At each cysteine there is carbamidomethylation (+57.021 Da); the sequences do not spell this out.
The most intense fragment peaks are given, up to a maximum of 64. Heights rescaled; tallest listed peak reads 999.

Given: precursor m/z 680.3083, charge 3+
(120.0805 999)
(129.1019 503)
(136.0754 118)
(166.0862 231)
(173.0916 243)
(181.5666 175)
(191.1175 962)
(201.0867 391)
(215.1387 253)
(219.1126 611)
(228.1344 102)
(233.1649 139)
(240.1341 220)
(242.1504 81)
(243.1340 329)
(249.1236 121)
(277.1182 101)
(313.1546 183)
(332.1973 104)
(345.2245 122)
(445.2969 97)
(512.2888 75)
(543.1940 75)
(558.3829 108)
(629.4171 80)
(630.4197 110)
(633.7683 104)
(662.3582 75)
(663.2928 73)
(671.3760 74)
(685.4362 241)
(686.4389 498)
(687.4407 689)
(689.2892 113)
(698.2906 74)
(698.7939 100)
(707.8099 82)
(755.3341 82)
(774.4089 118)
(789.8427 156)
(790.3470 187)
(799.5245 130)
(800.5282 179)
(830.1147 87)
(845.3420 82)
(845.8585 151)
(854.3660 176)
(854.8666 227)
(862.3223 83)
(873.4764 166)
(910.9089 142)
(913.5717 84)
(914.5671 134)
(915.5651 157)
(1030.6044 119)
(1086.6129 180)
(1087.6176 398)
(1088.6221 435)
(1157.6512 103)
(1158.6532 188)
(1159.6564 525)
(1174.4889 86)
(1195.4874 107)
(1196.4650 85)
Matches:
1. AFIEFEKEEDCEKAFF (confidence 90%)
PTMs: only the fixed ones
Elemental formula: C94H131N19O30S
Intensity explained: 32%
Backbone bonds with an ion: 6 of 15
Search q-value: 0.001
From protein: Peptidyl-prolyl cis-trans isomerase-like 4 (PPIL4, Q8WUA2)
Taxon: Homo sapiens
Observed mass: 2037.903 Da
Order not shown by the fragments: A1-F2, F5-E12, K13-A14
Matched peaks: 120.0805 [Imm-F], 191.1175 [a(2)], 219.1126 [b(2)], 166.0862 [y(1)], 854.8666 [y(13)^2+ 13C], 790.3470 [y(12)^2+ 13C], 313.1546 [y(2)], 854.3660 [y(13)^2+], 789.8427 [y(12)^2+], 845.8585 [y(13)-NH3^2+], 910.9089 [y(14)^2+], 332.1973 [b(3)], 512.2888 [y(4)]

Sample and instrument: Organism: Homo sapiens. Peptides were generated by digestion with chymotrypsin. MS2 spectra: HCD, acquired on Orbitrap Eclipse.